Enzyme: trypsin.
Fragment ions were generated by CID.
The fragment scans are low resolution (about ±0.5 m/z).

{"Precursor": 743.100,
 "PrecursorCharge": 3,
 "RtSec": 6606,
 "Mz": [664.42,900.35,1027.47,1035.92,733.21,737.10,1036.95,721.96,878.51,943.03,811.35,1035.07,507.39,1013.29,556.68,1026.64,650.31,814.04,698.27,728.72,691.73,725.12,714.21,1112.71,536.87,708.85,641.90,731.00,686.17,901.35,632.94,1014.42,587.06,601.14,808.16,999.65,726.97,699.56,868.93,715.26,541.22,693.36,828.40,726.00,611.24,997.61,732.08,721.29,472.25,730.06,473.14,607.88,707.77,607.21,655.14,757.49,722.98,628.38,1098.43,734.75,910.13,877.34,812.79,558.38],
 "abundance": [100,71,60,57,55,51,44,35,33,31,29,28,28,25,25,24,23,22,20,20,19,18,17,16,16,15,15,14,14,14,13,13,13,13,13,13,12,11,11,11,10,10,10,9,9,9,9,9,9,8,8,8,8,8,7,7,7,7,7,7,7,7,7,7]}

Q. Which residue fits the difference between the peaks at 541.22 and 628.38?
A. Peak-to-peak difference 87.16; matches serine (S), residue mass 87.03.

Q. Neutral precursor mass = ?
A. Evaluating 3 × (m/z − 1.00728) gives 2226.278 Da.

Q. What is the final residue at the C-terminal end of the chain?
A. Arginine, R.

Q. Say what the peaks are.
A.
| m/z | ion |
|---|---|
| 472.25 | b2 |
| 541.22 | y4 |
| 558.38 | y10++ |
| 601.14 | b3 |
| 607.21 | b9++ |
| 607.88 | y11++ |
| 611.24 | y5-NH3 |
| 628.38 | y5 |
| 641.90 | b10-H2O++ |
| 664.42 | y12++ |
| 698.27 | y6-NH3 |
| 714.21 | b4 |
| 721.96 | y13++ |
| 737.10 | precursor-H2O+++ |
| 811.35 | y7-NH3 |
| 814.04 | y15++ |
| 828.40 | y7 |
| 878.51 | y16++ |
| 900.35 | b6 |
| 901.35 | b6 isotope |
| 943.03 | y17++ |
| 1013.29 | b7 |
| 1027.47 | b17++ |
| 1098.43 | y10-NH3 |

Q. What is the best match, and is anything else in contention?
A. [TMT6plex]-LEEIADLVTSVLSSPIRR
Match confidence: confident, 99%
Other contenders: -

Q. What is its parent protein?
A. Serine/threonine-protein phosphatase 4 regulatory subunit 3B (Ppp4r3b, Q922R5), residues 142 to 159.

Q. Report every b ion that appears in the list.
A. b2, b3, b4, b6, b7, b9 and b17.